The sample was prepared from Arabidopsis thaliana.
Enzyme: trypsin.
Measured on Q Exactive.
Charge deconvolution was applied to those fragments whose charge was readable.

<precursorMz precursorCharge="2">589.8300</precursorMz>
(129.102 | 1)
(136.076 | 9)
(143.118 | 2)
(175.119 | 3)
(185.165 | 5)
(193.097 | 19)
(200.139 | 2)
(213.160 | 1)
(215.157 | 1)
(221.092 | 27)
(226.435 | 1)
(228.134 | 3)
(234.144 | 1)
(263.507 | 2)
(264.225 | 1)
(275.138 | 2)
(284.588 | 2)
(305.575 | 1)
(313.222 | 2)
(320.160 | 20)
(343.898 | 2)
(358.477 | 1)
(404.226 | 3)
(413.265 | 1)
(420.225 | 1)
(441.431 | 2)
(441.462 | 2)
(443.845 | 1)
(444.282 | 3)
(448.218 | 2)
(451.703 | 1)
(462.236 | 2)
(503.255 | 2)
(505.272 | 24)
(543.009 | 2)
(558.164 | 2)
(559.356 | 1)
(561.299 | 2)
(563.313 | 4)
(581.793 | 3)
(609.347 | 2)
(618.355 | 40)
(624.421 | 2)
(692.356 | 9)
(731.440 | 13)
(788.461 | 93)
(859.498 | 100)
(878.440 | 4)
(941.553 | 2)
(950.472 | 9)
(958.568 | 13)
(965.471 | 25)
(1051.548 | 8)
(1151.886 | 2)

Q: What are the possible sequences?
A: GYVAGILTTQR
Certainty: 99%

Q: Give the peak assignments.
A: 136.076: Y immonium, 175.119: y1, 193.097: a2, 221.092: b2, 228.134: internal VAG, 320.160: b3, 404.226: y3, 420.225: a5, 448.218: b5, 505.272: y4, 561.299: b6, 618.355: y5, 731.440: y6, 788.461: y7, 859.498: y8, 958.568: y9